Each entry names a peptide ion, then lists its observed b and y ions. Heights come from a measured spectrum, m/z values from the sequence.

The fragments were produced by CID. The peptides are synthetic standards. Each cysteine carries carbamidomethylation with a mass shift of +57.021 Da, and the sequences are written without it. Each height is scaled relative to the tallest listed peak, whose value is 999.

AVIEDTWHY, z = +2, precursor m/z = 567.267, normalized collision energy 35
171.1128 65 b2
182.0812 20 y1
284.1969 97 b3
319.1401 31 y2
361.1506 1 y5 2+
413.2395 75 b4
476.7298 46 b8 2+
482.2140 999 y7 2+
505.2194 60 y3
528.2664 48 b5
531.7482 25 y8 2+
606.2671 79 y4
629.3141 40 b6
721.2940 257 y5
815.3934 20 b7
850.3366 382 y6
952.4523 63 b8
963.4207 550 y7
1062.4891 2 y8

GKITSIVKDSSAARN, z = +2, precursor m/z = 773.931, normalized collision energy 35
289.1619 21 y2
299.2078 114 b3
350.2236 3 b7 2+
360.1990 56 y3
400.2554 77 b4
414.2711 58 b8 2+
431.2361 37 y4
471.7846 11 b9 2+
474.2489 30 y9 2+
487.2875 119 b5
515.3006 18 b10 2+
518.2681 87 y5
530.7909 65 y10 2+
574.3069 75 y11 2+
594.3351 20 b12 2+
600.3715 360 b6
605.3002 734 y6
624.8307 367 y12 2+
629.8537 19 b13 2+
681.3728 534 y13 2+
699.4399 457 b7
707.9042 748 b14 2+
720.3271 789 y7
745.4203 76 y14 2+
827.5349 173 b8
848.4221 765 y8
942.5618 337 b9
947.4905 999 y9
1029.5939 57 b10
1060.5746 269 y10
1116.6259 70 b11
1147.6066 357 y11
1187.6631 50 b12
1248.6543 270 y12
1258.7002 54 b13
1361.7383 40 y13

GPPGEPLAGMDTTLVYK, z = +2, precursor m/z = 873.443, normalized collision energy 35
252.1343 9 b3
309.1557 10 b4
310.1761 39 y2
409.2445 22 y3
438.1983 220 b5
485.7493 1 y8 2+
514.2601 1 y9 2+
522.3286 12 y4
535.2511 6 b6
549.7786 1 y10 2+
606.3207 1 y11 2+
623.3763 12 y5
648.3351 65 b7
654.8470 44 y12 2+
719.3683 145 y13 2+
719.3723 145 b8
724.4240 68 y6
776.3937 21 b9
796.4055 198 y15 2+
839.4509 42 y7
844.9318 68 y16 2+
907.4342 21 b10
970.4914 36 y8
1022.4612 49 b11
1027.5128 270 y9
1098.5499 154 y10
1123.5088 8 b12
1211.6340 26 y11
1224.5565 14 b13
1308.6868 999 y12
1337.6406 39 b14
1436.7090 82 b15
1437.7294 62 y13
1494.7509 59 y14
1591.8036 208 y15
1599.7723 21 b16

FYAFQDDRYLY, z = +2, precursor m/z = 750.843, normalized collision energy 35
295.1652 67 y2
311.1390 168 b2
365.1819 1 y5 2+
382.1761 169 b3
422.6954 5 y6 2+
458.2286 30 y3
486.7247 7 y7 2+
522.2327 68 b8 2+
529.2446 52 b4
560.2589 18 y8 2+
595.7775 23 y9 2+
603.7643 599 b9 2+
614.3297 61 y4
657.3031 60 b5
660.3064 999 b10 2+
677.3091 20 y10 2+
729.3566 84 y5
772.3301 41 b6
844.3835 216 y6
887.3570 32 b7
972.4421 237 y7
1043.4581 182 b8
1119.5105 235 y8
1190.5476 311 y9
1206.5215 362 b9
1319.6055 168 b10
1353.6110 6 y10

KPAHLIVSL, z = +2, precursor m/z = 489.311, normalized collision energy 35
219.1339 367 y2
226.1550 28 b2
274.1712 5 b5 2+
297.1921 13 b3
318.2024 125 y3
330.7132 91 b6 2+
341.2183 8 y6 2+
376.7369 5 y7 2+
380.2474 398 b7 2+
423.7634 999 b8 2+
425.2633 55 y8 2+
431.2864 88 y4
434.2510 73 b4
544.3705 35 y5
547.3351 107 b5
660.4191 368 b6
681.4294 29 y6
752.4665 26 y7
759.4875 586 b7
846.5196 175 b8
849.5193 41 y8

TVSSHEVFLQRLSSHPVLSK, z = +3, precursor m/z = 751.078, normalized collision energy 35
234.1448 15 y2
272.1787 3 y5 2+
288.1554 7 b3
321.1481 4 b6 2+
347.2289 44 y3
370.6823 8 b7 2+
375.1874 6 b4
384.2242 3 y7 2+
444.2165 5 b8 2+
446.2973 12 y4
484.2822 29 y9 2+
500.7585 10 b9 2+
512.2463 29 b5
543.3501 102 y5
562.3328 23 y10 2+
564.7878 15 b10 2+
626.3621 211 y11 2+
641.2889 63 b6
642.8384 47 b11 2+
680.4090 42 y6
682.9041 37 y12 2+
699.3804 48 b12 2+
740.3574 76 b7
742.8964 194 b13 2+
756.4383 29 y13 2+
767.4410 18 y7
786.4125 20 b14 2+
805.9725 196 y14 2+
854.4730 119 y8
854.9419 119 b15 2+
870.4938 261 y15 2+
887.4258 27 b8
903.4683 30 b16 2+
939.0233 226 y16 2+
953.0025 169 b17 2+
967.5571 31 y9
1000.5098 40 b9
1009.5446 138 b18 2+
1026.0553 999 y18 2+
1075.5895 9 y19 2+
1123.6582 8 y10
1128.5684 12 b10
1251.7168 5 y11
1284.6696 7 b11
1364.8009 2 y12
1397.7535 9 b12
1484.7856 4 b13
1708.8766 4 b15
1739.9802 1 y15

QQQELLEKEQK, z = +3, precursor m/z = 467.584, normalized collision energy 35
147.1128 16 y1
257.1244 106 b2
266.6581 47 y4 2+
275.1714 217 y2
331.1794 105 y5 2+
385.1830 56 b3
387.7214 580 y6 2+
404.2140 34 y3
444.2635 962 y7 2+
499.2693 6 b8 2+
508.7848 528 y8 2+
514.2256 40 b4
532.3090 52 y4
563.7906 628 b9 2+
572.8140 999 y9 2+
627.3097 102 b5
627.8199 102 b10 2+
636.8433 54 y10 2+
661.3515 77 y5
740.3937 12 b6
774.4356 26 y6
869.4363 11 b7
887.5197 5 y7
997.5313 2 b8
1016.5623 1 y8
1126.5739 1 b9

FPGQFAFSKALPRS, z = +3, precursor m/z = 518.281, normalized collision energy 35
180.1055 1 y3 2+
236.6475 5 y4 2+
245.1284 92 b2
262.1510 5 y2
272.1661 8 y5 2+
302.1499 19 b3
336.2136 38 y6 2+
359.2037 176 y3
379.7296 43 y7 2+
430.2085 37 b4
453.2638 58 y8 2+
472.2878 138 y4
488.7823 112 y9 2+
505.7584 15 b9 2+
541.2769 23 b10 2+
543.3250 305 y5
562.3166 228 y10 2+
577.2769 15 b5
597.8190 22 b11 2+
626.3458 65 y11 2+
646.3453 55 b12 2+
648.3140 57 b6
654.8566 999 y12 2+
671.4199 32 y6
703.3830 926 y13 2+
758.4519 31 y7
795.3824 41 b7
882.4145 23 b8
905.5203 22 y8
976.5574 10 y9
1010.5094 13 b9
1081.5465 3 b10
1123.6259 3 y10
1194.6306 1 b11
1251.6844 1 y11

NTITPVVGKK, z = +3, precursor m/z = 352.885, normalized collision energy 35
147.1128 32 y1
166.6183 8 y3 2+
216.0979 322 b2
216.1525 322 y4 2+
265.6867 7 y5 2+
275.2078 61 y2
314.2130 71 y6 2+
329.1819 41 b3
332.2292 622 y3
364.7369 236 y7 2+
421.2789 999 y8 2+
430.2296 30 b4
431.2976 269 y4
455.7715 67 b9 2+
471.8028 155 y9 2+
527.2824 12 b5
530.3661 12 y5
626.3508 7 b6
627.4188 55 y6
728.4665 2 y7
782.4407 3 b8
841.5505 1 y8

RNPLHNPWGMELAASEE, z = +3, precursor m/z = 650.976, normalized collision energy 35
241.1477 16 b4 2+
271.1513 3 b2
277.1030 39 y2
309.6772 8 b5 2+
364.1351 131 y3
366.6986 20 b6 2+
368.2041 8 b3
415.2250 4 b7 2+
435.1722 110 y4
481.2881 14 b4
506.2093 129 y5
508.2647 40 b8 2+
536.7754 36 b9 2+
602.2957 113 b10 2+
619.2933 74 y6
666.8170 68 b11 2+
723.3589 230 b12 2+
732.3900 18 b6
735.8195 3 y13 2+
748.3359 25 y7
758.8775 516 b13 2+
794.3961 999 b14 2+
837.9121 386 b15 2+
840.8879 25 y15 2+
879.3764 16 y8
902.4334 519 b16 2+
936.3979 20 y9
1015.5220 2 b8
1072.5436 6 b9
1122.4772 5 y10
1203.5840 5 b10
1333.5729 2 y12

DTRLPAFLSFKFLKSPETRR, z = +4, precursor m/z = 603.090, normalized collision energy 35
175.1190 7 y1
187.0951 1 b3 2+
216.6375 20 y3 2+
217.0819 20 b2
220.1259 1 y5 3+
249.1366 1 y6 3+
281.1588 1 y4 2+
292.1635 3 b5 2+
331.2201 3 y2
373.1830 33 b3
373.2012 33 y6 2+
378.5524 8 y9 3+
421.2507 1 y10 3+
426.2398 1 b11 3+
432.2677 10 y3
437.2487 23 y7 2+
457.7584 7 b8 2+
470.2735 21 y11 3+
475.2626 3 b12 3+
486.2671 12 b4
493.7907 30 y8 2+
501.2744 11 b9 2+
512.9573 5 b13 3+
536.9789 25 y13 3+
555.6556 6 b14 3+
561.3104 11 y4
574.8086 999 b10 2+
583.3198 12 b5
584.6663 12 b15 3+
586.0016 41 y14 3+
609.6807 4 y15 3+
617.0172 5 b16 3+
631.3724 98 y10 2+
642.0316 40 y16 3+
654.3569 40 b6
658.3631 20 y5
679.7263 11 y17 3+
693.7140 5 b18 3+
704.9066 93 y11 2+
712.3903 21 b12 2+
731.7600 14 y18 3+
745.7477 39 b19 3+
748.4226 217 y12 2+
765.4426 4 y19 3+
768.9323 10 b13 2+
801.4254 71 b7
804.9647 63 y13 2+
832.9798 9 b14 2+
873.4901 2 y7
876.4958 11 b15 2+
878.4988 21 y14 2+
914.0174 3 y15 2+
914.5094 28 b8
925.0222 1 b16 2+
962.5438 4 y16 2+
986.5742 2 y8
989.5435 25 b17 2+
1001.5414 16 b9
1019.0858 2 y17 2+
1097.1364 1 y18 2+
1133.6426 1 y9
1147.6603 1 y19 2+
1148.6099 16 b10
1261.7375 1 y10
1276.7048 3 b11
1408.8059 1 y11
1423.7732 1 b12
1495.8380 1 y12
1536.8573 1 b13

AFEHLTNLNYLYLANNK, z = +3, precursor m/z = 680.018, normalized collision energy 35
219.1128 85 b2
243.1108 45 b4 2+
261.1557 42 y2
280.1635 30 y5 2+
348.1554 31 b3
350.1767 36 b6 2+
361.6952 58 y6 2+
375.1987 408 y3
407.1981 30 b7 2+
418.2372 102 y7 2+
446.2358 456 y4
463.7402 40 b8 2+
485.2143 83 b4
520.7616 134 b9 2+
556.7904 156 y9 2+
559.3198 626 y5
598.2984 119 b5
602.2933 905 b10 2+
613.3324 133 y10 2+
658.8353 801 b11 2+
670.3539 300 y11 2+
699.3461 78 b6
722.3832 999 y6
740.3670 500 b12 2+
777.4197 57 y13 2+
796.9090 476 b13 2+
813.3890 159 b7
832.4276 584 b14 2+
835.4672 415 y7
845.9492 258 y14 2+
889.4490 174 b15 2+
910.4705 68 y15 2+
926.4730 96 b8
946.4705 188 b16 2+
998.5306 125 y8
1040.5160 138 b9
1112.5735 69 y9
1203.5793 72 b10
1225.6576 3 y10
1316.6633 43 b11
1440.7482 2 y12
1479.7267 4 b12

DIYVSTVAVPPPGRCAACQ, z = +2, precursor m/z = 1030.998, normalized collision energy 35
307.1071 2 y2
378.1442 2 y3
392.1816 4 b3
449.1813 1 y4
491.2500 7 b4
557.2501 3 y10 2+
578.2820 2 b5
609.2119 4 y5
642.3028 1 y12 2+
679.3297 3 b6
691.8370 1 y13 2+
726.8959 1 b14 2+
742.3608 14 y14 2+
765.3130 3 y6
778.3981 21 b7
785.8769 5 y15 2+
822.3345 4 y7
835.4111 11 y16 2+
842.4298 1 b16 2+
849.4352 99 b8
877.9484 7 b17 2+
916.9427 2 y17 2+
919.3873 6 y8
948.5037 224 b9
957.9637 20 b18 2+
973.4847 10 y18 2+
1016.4401 16 y9
1045.5564 3 b10
1113.4928 999 y10
1142.6093 2 b11
1212.5613 33 y11
1239.6620 2 b12
1283.5984 46 y12
1296.6835 2 b13
1382.6667 5 y13
1452.7845 7 b14
1483.7145 2 y14
1570.7465 5 y15
1612.8152 1 b15
1669.8148 1 y16
1683.8523 3 b16
1754.8894 8 b17
1914.9200 1 b18

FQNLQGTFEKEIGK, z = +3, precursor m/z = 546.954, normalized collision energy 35
159.1128 1 y3 2+
204.1343 15 y2
223.6341 1 y4 2+
276.1343 189 b2
287.6816 9 y5 2+
317.2183 35 y3
352.2029 3 y6 2+
390.1772 32 b3
425.7371 26 y7 2+
446.2609 15 y4
476.2609 17 y8 2+
503.2613 31 b4
504.7717 74 y9 2+
568.8010 56 y10 2+
574.3559 20 y5
597.3011 5 b10 2+
625.3430 98 y11 2+
631.3198 14 b5
661.8224 24 b11 2+
682.3644 999 y12 2+
688.3413 8 b6
703.3985 18 y6
746.3937 155 y13 2+
746.8752 155 b13 2+
789.3890 4 b7
850.4669 20 y7
936.4574 2 b8
951.5146 5 y8
1008.5360 23 y9
1065.5000 2 b9
1136.5946 6 y10
1193.5950 1 b10
1249.6787 1 y11
1322.6376 1 b11